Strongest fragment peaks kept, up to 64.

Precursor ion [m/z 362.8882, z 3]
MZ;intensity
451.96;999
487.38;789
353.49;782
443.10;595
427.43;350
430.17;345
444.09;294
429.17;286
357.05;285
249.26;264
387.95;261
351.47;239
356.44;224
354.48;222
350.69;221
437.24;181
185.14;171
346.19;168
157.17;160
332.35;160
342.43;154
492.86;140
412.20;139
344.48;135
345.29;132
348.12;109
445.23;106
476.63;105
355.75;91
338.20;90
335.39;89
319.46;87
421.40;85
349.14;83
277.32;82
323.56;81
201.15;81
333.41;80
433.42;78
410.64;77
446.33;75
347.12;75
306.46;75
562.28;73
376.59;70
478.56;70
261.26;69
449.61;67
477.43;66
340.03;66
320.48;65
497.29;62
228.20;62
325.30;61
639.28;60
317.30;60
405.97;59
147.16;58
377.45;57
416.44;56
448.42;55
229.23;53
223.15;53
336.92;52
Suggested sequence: LAQVIESAKK (confident)
Mods: none
Chemical formula: C48H87N13O15
Theoretical neutral mass: 1085.6445 Da
Matched intensity: 30%
Bonds covered: 7 of 9
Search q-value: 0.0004
Observed mass: 1085.643 Da
Order not fixed by the main ion series: E6-S7, A8-K9
Peak assignments:
- y1, 147.16
- a2 or b3²⁺, 157.17
- b2, 185.14
- y6²⁺, 338.20
- y3, 346.19
- p-H2O³⁺, 357.05
- y7²⁺, 387.95
- b4, 412.20
- y8²⁺, 451.96
- y9²⁺, 487.38
- y5, 562.28

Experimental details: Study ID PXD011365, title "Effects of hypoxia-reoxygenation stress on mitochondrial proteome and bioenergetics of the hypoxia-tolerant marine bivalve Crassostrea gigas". The specimen is from Magallana gigas. The protein sample was treated with trypsin for digestion. Fragments were measured at unit resolution, so match them within 0.5 m/z.